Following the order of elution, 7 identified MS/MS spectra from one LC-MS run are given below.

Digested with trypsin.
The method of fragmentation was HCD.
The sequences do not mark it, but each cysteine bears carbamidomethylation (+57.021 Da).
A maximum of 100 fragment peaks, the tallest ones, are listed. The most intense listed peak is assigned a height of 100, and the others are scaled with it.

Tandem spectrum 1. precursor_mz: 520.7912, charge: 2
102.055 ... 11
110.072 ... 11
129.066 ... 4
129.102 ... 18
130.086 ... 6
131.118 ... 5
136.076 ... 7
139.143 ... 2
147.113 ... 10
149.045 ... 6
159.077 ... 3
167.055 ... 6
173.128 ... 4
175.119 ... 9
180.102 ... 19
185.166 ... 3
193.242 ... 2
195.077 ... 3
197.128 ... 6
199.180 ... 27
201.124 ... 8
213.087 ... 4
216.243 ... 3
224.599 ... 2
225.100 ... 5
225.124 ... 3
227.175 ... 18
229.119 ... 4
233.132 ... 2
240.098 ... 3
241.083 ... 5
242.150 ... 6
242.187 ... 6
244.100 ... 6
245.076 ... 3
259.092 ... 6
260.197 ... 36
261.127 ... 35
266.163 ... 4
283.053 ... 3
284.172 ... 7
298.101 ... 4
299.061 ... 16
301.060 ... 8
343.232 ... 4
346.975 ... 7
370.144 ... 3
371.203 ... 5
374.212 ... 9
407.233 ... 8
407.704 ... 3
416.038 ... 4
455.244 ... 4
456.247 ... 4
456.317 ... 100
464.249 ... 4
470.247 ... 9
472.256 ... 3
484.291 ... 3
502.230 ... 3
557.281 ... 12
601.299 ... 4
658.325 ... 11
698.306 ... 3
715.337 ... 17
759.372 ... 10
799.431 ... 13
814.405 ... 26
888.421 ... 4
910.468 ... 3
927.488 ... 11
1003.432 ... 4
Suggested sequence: ILVNESTHK
Estimated probability: 0.98
Molecular formula: C45H77N13O15
Intensity explained: 30%
Residues whose order the peaks leave open: S6-T7
Fragment ions: 102.055: Imm-E, 110.072: Imm-H, 129.102: y1-H2O, 130.086: y1-NH3, 147.113: y1, 199.180: a2, 227.175: b2, 266.163: y2-H2O, 284.172: y2, 407.704: y7 2+, 455.244: y8-H2O 2+, 456.247: int. LVNE, 464.249: y8 2+, 472.256: y4, 601.299: y5, 698.306: y6-NH3, 715.337: y6, 814.405: y7, 910.468: y8-NH3, 927.488: y8

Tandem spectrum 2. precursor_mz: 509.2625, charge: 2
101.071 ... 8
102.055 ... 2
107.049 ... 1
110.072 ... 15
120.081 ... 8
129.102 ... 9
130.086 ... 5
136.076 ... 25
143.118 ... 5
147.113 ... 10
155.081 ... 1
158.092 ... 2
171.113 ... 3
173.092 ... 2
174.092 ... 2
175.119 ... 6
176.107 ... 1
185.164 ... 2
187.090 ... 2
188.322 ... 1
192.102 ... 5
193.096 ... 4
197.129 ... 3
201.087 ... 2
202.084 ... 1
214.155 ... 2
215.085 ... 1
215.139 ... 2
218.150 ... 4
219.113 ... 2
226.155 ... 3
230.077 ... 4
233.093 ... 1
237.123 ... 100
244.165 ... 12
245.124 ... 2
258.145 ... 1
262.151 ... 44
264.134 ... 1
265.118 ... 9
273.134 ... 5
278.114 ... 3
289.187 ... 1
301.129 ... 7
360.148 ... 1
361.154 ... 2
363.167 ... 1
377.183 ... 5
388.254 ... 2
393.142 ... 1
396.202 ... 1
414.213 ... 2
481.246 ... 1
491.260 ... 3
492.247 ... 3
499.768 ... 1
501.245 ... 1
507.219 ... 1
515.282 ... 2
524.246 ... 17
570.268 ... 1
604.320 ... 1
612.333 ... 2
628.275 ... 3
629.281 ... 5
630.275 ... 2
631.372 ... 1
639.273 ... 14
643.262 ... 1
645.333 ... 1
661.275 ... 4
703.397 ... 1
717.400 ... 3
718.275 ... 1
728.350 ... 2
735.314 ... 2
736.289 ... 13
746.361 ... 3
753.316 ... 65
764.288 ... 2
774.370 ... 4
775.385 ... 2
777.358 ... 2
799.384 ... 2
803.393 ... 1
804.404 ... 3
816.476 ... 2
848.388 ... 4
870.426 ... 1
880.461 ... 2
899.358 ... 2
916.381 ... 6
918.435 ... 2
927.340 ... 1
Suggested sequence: HYISCIPK
Estimated probability: 0.99
Molecular formula: C46H72N12O12S
Intensity explained: 20%
Residues whose order the peaks leave open: none
Fragment ions: 110.072: Imm-H, 129.102: y1-H2O, 130.086: y1-NH3, 136.076: Imm-Y, 147.113: y1, 226.155: y2-H2O, 244.165: y2, 273.134: a2, 301.129: b2, 396.202: b3-H2O, 414.213: b3, 501.245: b4, 643.262: b5-H2O, 661.275: b5, 717.400: y6, 880.461: y7

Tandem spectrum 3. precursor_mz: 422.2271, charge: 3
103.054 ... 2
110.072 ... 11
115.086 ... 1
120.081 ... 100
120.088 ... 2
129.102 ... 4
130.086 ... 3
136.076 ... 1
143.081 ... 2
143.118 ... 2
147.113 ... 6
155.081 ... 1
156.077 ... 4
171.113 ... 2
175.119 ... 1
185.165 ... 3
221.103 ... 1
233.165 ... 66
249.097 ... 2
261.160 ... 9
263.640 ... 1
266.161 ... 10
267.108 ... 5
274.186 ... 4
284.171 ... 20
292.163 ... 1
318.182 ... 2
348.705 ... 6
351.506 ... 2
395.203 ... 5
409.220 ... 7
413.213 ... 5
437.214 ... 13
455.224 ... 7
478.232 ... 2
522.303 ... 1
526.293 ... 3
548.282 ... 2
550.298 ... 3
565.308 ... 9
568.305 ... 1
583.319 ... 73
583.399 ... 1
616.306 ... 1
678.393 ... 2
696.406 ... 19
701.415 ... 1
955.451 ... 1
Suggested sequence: VLPGASDVHDVR
Estimated probability: 0.90
Molecular formula: C54H89N17O18
Intensity explained: 6%
Residues whose order the peaks leave open: V1-L2, G4-V8, H9-D10
Fragment ions: 110.072: Imm-H, 175.119: y1, 185.165: a2, 263.640: y4 2+, 274.186: y2, 351.506: y10 3+, 478.232: y9 2+, 955.451: y9

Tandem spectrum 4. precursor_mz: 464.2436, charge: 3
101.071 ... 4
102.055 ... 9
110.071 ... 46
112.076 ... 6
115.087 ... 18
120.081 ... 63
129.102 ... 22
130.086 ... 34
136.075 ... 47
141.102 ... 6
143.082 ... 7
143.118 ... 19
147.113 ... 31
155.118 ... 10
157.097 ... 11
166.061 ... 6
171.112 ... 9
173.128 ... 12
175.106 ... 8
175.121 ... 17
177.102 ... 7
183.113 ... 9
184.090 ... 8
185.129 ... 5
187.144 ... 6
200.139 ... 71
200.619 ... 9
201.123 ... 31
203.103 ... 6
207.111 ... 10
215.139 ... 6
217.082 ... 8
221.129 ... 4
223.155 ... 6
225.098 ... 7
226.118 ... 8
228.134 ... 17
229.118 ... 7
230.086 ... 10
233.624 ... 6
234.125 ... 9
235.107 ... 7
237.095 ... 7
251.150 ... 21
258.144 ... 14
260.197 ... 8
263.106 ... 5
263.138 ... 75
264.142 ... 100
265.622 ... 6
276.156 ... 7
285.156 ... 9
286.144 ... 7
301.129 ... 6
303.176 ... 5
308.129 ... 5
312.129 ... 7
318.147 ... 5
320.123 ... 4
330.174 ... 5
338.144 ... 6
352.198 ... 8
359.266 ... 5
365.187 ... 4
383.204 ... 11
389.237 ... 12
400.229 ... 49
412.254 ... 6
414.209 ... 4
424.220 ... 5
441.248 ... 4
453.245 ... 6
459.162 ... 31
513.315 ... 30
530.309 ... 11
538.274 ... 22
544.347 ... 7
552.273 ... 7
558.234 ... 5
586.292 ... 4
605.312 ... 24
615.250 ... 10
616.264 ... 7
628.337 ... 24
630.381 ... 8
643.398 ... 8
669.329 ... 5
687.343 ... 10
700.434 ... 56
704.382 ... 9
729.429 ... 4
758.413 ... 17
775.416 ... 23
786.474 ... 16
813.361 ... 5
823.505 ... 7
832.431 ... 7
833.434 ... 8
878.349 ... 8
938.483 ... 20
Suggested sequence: TTLHYAVSELEK
Estimated probability: 0.99
Molecular formula: C62H99N15O21
Intensity explained: 25%
Residues whose order the peaks leave open: S8-E9
Fragment ions: 102.055: Imm-E, 110.071: Imm-H, 129.102: y1-H2O, 130.086: y1-NH3, 136.075: Imm-Y, 147.113: y1, 175.106: a2, 203.103: b2, 258.144: y2-H2O, 276.156: y2, 352.198: int. TLH, 389.237: y3, 453.245: b4, 538.274: y9 2+, 605.312: y5, 669.329: b6-H2O, 687.343: b6, 704.382: y6, 775.416: y7, 938.483: y8

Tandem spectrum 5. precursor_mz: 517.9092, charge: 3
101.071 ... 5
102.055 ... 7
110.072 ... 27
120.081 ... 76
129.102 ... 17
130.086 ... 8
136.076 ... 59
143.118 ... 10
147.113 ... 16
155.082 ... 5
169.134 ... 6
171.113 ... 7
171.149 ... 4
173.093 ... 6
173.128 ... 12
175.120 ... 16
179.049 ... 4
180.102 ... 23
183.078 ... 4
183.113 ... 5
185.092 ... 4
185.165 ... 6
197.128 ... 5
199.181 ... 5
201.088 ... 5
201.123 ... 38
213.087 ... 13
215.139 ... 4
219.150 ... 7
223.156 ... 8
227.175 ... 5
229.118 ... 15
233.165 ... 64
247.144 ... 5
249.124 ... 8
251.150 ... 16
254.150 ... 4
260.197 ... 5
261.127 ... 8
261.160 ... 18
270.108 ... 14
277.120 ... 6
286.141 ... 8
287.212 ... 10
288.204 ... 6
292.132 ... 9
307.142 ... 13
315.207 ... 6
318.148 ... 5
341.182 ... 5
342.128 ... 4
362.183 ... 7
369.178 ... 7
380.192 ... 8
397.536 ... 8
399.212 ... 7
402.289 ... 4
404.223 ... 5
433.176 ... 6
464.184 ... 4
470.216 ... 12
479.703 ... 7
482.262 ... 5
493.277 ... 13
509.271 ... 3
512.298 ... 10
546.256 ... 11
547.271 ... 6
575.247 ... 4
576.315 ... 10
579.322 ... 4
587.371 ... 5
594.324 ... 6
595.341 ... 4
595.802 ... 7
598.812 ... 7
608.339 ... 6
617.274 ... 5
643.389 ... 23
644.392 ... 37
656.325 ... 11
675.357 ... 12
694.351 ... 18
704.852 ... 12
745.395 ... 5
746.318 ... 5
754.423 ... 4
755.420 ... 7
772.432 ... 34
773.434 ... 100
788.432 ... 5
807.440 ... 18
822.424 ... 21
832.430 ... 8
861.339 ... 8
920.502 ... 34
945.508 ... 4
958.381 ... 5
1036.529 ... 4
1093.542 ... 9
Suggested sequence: HLELTPDEFYCK
Estimated probability: 0.99
Molecular formula: C70H102N16O22S
Intensity explained: 27%
Residues whose order the peaks leave open: H1-L2, F9-Y10
Fragment ions: 102.055: Imm-E, 110.072: Imm-H, 120.081: Imm-F, 129.102: y1-H2O, 130.086: y1-NH3, 136.076: Imm-Y, 147.113: y1, 223.156: a2, 247.144: b4 2+, 251.150: b2, 307.142: y2, 342.128: int. PDE, 362.183: b3-H2O, 380.192: b3, 479.703: y7 2+, 493.277: b4, 576.315: b5-H2O, 594.324: b5, 617.274: y4, 746.318: y5, 861.339: y6

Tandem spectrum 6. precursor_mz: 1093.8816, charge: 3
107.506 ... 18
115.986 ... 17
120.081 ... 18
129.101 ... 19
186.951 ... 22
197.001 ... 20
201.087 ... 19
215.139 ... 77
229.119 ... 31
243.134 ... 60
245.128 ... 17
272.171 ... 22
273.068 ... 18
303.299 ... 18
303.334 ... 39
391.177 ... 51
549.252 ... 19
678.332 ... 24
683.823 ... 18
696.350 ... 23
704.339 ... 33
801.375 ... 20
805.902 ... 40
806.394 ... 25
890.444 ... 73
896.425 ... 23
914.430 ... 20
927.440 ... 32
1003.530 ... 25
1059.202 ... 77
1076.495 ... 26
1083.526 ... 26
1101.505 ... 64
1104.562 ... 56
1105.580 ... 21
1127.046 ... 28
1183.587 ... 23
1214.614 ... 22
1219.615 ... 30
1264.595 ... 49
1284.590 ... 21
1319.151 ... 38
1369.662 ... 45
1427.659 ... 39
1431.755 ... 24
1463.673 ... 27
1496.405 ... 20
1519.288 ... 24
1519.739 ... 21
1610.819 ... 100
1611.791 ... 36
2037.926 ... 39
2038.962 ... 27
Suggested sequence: EILDATAEALSKPSPSLEYCTLSVDEALEK
Estimated probability: 0.90
Molecular formula: C142H231N33O53S
Intensity explained: 53%
Residues whose order the peaks leave open: E1-I2, L3-A5, A7-A9, P13-S14, P15-S16, L17-E18, S23-V24, D25-K30
Fragment ions: 129.101: y1-H2O, 201.087: int. AE, 215.139: a2, 229.119: int. LD, 243.134: b2, 696.350: b7-H2O, 704.339: y6, 805.902: b16 2+, 890.444: y8, 896.425: b9-H2O, 914.430: b9, 927.440: y16 2+, 1003.530: y9, 1083.526: y19 2+, 1104.562: y10, 1127.046: y20 2+, 1183.587: y21 2+, 1264.595: y11, 1319.151: y24 2+, 1369.662: y25 2+, 1427.659: y12, 1610.819: b16, 2037.926: y18

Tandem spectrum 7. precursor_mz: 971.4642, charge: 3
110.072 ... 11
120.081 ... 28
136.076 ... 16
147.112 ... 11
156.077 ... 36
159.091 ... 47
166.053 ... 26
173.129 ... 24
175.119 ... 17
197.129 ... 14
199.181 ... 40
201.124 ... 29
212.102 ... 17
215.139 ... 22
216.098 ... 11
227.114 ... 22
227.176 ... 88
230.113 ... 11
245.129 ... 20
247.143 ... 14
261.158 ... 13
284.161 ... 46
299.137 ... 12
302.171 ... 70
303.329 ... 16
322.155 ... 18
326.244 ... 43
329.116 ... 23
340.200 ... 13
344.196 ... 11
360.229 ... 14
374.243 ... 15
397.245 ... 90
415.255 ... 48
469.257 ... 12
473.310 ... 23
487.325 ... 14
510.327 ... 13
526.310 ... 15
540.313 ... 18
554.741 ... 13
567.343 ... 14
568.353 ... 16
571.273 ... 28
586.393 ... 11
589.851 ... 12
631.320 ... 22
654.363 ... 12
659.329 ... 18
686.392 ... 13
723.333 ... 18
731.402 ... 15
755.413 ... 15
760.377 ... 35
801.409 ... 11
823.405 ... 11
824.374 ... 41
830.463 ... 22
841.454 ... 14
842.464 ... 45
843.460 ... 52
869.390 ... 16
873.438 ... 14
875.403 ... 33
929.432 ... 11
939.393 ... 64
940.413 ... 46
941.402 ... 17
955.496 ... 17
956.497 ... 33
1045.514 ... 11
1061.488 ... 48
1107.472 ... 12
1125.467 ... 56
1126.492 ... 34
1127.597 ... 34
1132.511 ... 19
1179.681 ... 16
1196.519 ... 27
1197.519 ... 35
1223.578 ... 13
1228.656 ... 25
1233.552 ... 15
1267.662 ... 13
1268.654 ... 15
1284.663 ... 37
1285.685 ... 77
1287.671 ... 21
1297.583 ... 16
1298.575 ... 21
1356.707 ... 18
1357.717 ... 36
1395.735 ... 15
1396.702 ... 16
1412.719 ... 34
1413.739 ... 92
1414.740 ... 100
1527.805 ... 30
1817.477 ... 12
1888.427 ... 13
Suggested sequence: LLVFLDEPTSGLDSQTAWDTCQLM(+15.99)R
Estimated probability: 0.99
Molecular formula: C126H198N32O43S2
Intensity explained: 33%
Residues whose order the peaks leave open: D6-E7, P8-L12, D13-Q15, C21-L23
Fragment ions: 120.081: Imm-F, 159.091: Imm-W, 175.119: y1, 199.181: a2, 227.176: b2, 322.155: y2, 326.244: b3, 360.229: int. LVF, 473.310: b4, 554.741: y8-NH3 2+, 571.273: int. PTSGLD, 586.393: b5, 659.329: y5-CH4SO, 723.333: y5, 760.377: y6-CH4SO, 824.374: y6, 830.463: b7, 875.403: y7-CH4SO, 939.393: y7, 1061.488: y8-CH4SO, 1107.472: y8-H2O, 1125.467: y8, 1196.519: y9, 1197.519: y9 iso1, 1285.685: b12, 1297.583: y10